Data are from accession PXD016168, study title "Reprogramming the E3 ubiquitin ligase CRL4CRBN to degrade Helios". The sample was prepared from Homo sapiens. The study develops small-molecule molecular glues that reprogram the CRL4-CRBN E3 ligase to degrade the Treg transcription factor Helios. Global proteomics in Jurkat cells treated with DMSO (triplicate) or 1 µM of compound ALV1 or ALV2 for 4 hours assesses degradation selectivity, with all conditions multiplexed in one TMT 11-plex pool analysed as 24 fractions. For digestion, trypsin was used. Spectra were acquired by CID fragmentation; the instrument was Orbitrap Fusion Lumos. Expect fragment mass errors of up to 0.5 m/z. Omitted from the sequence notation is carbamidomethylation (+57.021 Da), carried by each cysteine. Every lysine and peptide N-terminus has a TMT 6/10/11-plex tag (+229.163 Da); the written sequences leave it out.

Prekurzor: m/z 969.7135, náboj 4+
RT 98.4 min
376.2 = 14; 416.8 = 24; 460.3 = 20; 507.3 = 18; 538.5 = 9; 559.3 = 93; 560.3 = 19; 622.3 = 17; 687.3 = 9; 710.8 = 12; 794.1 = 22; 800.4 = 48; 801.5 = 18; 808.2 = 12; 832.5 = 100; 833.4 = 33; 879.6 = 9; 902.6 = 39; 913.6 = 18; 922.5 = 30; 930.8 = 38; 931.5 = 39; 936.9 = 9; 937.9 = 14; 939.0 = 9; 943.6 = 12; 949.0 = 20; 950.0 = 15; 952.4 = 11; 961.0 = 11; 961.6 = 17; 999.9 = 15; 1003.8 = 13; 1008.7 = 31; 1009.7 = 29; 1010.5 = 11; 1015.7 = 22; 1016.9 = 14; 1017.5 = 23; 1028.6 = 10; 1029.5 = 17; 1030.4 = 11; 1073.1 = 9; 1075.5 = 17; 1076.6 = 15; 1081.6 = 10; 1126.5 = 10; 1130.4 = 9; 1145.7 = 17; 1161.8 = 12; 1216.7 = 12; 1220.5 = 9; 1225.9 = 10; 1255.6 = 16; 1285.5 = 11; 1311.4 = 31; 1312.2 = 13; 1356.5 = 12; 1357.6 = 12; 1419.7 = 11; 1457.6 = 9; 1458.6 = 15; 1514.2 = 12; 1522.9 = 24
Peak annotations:
376.2  y1
507.3  y2
622.3  y3
832.5  y5
416.8  y5++
961.6  y6
1075.5  y7
538.5  y7++
1419.7  y10
902.6  y14++
930.8  y15++
1017.5  y17++
1081.6  y18++
1145.7  y19++
1225.9  y20++
1311.4  y22++
460.3  b2
559.3  b3
800.4  b6
1126.5  b10
1255.6  b11
922.5  b16++
1008.7  b18++
1458.6  b27++
1522.9  b28++
1216.7  y20-H2O++
913.6  b16-H2O++
949.0  b17-H2O++
560.3  b3 13C
801.5  b6 13C
833.4  y5 13C
1076.6  y7 13C
Top candidate: TEVPGSPAGTEGNCQEATGPSTVDTQNEPLDMK
Estimated confidence: 99%
Modified residues: only the fixed ones | Chemical formula: C154[13C]8H261N41[15N]2O62S2 | Monoisotopic mass: 3874.8243 Da | Precursor error: +0.2 ppm | Matched intensity: 65% | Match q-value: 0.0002 | Taxon: Homo sapiens | Measured neutral mass: 3874.825 Da | Order not fixed by the main ion series: T1-E2, P4-S6, P7-T10, G12-N13, A17-T18, P20-V23, D24-Q26, P29-L30